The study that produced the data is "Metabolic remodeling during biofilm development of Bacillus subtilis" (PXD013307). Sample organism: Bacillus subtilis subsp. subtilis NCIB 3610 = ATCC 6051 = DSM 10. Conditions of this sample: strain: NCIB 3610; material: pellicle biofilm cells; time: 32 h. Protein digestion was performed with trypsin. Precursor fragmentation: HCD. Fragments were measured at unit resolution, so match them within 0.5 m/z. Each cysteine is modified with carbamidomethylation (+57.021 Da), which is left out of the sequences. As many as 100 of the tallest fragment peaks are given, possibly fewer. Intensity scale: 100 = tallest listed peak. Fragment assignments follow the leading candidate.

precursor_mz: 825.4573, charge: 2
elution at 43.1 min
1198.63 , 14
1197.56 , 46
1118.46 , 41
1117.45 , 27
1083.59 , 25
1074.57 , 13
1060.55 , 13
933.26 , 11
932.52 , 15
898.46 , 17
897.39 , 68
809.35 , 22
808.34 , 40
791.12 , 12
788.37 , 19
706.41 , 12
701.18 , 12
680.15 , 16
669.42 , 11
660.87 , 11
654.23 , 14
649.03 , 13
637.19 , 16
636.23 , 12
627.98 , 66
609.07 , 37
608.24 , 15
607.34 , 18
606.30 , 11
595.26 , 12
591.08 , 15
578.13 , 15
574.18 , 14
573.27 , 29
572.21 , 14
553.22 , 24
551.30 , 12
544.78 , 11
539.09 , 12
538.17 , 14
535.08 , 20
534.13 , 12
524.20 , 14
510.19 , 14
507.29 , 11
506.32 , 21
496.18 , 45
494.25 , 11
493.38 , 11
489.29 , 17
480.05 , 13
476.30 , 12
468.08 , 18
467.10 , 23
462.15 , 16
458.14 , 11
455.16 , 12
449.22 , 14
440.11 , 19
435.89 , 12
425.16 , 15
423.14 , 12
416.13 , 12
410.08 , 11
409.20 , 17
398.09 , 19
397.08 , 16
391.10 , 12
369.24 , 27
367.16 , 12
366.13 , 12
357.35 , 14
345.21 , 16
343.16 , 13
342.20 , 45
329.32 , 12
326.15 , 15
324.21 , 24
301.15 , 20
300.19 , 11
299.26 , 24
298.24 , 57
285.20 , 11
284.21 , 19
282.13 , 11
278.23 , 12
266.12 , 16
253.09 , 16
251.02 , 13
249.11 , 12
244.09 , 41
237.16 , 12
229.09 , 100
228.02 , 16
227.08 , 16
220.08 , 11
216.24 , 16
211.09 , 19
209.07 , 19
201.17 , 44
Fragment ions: 391.10 = y3 +MLK | 606.30 = y5 +TN | 298.24 = b3 +LAI | 369.24 = a4 | 506.32 = a5
Leading candidate: LAIVHGGGPEITNMLK
Match probability: 55%
Neutral mass: 1648.900 Da